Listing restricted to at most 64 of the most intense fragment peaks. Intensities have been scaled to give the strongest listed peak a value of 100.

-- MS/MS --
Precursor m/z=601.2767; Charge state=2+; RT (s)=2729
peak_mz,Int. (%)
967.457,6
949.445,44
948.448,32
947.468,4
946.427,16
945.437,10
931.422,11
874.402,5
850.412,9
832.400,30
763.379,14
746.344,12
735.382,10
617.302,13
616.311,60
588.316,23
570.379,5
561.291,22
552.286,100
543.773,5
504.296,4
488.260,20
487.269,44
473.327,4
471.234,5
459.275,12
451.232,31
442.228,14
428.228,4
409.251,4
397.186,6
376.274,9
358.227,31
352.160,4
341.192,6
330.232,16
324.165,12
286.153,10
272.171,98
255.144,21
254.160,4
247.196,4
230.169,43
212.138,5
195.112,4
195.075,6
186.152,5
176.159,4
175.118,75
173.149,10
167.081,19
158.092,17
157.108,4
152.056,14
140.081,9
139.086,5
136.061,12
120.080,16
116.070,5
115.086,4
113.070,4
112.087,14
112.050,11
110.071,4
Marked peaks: 175.118 [y(1)+], 272.171 [y(2)+], 358.227 [b(1)+], 487.269 [b(2)+], 616.311 [b(3)+], 763.379 [b(4)+], 157.108 [y(1)-H2O+], 158.092 [y(1)-NH3+], 254.160 [y(2)-H2O+], 255.144 [y(2)-NH3+], 341.192 [y(3)-H3PO4+], 488.260 [y(4)-H3PO4+], 617.302 [y(5)-H3PO4+], 832.400 [b(5)-H3PO4+], 330.232 [a(1)+], 459.275 [a(2)+], 588.316 [a(3)+], 735.382 [a(4)+], 552.286 [precursor-H3PO4++], 112.087 [immonium R-NH3], 120.080 [immonium F], 230.169 [intact tag]
Sequences that fit:
1. (tmt)-QEEFS(ph)PR, 99%
Mods: a TMT 6/10/11-plex tag on the N-terminus and phosphorylation on S5; Elemental formula: C46[13C]4H78N12[15N]O19P; Monoisotopic mass: 1200.5379 Da; Precursor mass error: +0.8 ppm; Explained intensity: 62%; Cleavages seen: 6 of 6; Organism: Homo sapiens; Measured neutral mass: 1200.539 Da; Stretches of unproven order: none

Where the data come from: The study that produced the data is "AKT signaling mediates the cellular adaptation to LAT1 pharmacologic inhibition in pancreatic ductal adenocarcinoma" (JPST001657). Sampled organism(s): Homo sapiens. Proteins were cut into peptides with trypsin. Spectrometer: Q Exactive.